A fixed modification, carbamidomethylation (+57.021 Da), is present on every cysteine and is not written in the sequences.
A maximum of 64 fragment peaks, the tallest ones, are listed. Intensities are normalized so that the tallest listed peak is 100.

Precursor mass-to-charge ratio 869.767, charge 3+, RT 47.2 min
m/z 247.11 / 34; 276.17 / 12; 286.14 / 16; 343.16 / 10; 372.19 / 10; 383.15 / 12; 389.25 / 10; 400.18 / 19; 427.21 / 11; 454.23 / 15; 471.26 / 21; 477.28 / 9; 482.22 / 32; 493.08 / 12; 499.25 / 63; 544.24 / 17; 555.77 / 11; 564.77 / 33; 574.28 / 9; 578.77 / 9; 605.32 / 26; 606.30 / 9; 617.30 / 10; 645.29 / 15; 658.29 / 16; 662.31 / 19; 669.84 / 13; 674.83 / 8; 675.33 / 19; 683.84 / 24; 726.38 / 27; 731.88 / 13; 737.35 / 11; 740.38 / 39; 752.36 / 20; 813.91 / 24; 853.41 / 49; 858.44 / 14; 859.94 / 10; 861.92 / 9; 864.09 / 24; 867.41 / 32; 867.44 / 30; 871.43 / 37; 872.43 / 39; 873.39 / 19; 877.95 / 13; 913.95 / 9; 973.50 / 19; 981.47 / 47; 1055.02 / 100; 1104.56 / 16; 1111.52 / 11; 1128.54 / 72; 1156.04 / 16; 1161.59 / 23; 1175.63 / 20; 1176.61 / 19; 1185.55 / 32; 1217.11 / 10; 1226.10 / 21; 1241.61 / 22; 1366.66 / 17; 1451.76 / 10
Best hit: GVENVYTQHQPLLFQTM[Oxidation]ESITR - 0.99
Chemical formula: C114H179N31O37S
Calculated mass: 2606.2799 Da
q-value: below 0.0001
Source protein: Vacuolar protein sorting-associated protein 45 homolog (VPS45, O49048)
Residues: 466-487
Fragment matches: y2 (276.17) | b3 (286.14) | internal VEN (343.16) | a4 (372.19) | b4-NH3 (383.15) | y3 (389.25) | b4 (400.18) | y7++ (427.21) | a5 (471.26) | b5-NH3 (482.22) | b5 (499.25) | y9-H2O++ (555.77) | y9++ (564.77) | b10++ (578.77) | y5 (605.32) | b6-NH3 (645.29) | b6 (662.31) | b12-H2O++ (674.83) | b12-NH3++ (675.33) | b12++ (683.84) | y12++ (726.38) | b13-NH3++ (731.88) | b13++ (740.38) | y6 (752.36) | b14++ (813.91) | y7 (853.41) | prec-NH3+++ (864.09) | b15++ (877.95) | y15-H2O++ (913.95) | y16++ (973.50) | y8 (981.47) | y17++ (1055.02) | y18++ (1104.56) | y9-NH3 (1111.52) | y9 (1128.54) | y19++ (1161.59) | b21++ (1217.11) | y20++ (1226.10) | y10 (1241.61) | b12 (1366.66) | y12 (1451.76)

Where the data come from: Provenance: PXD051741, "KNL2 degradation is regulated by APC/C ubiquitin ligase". Material from Arabidopsis thaliana was analysed. Conditions of this sample: extract: IgG bead affinity purification, in-gel tryptic digest. Digestion of the proteins employed trypsin. The peptides were measured on maXis.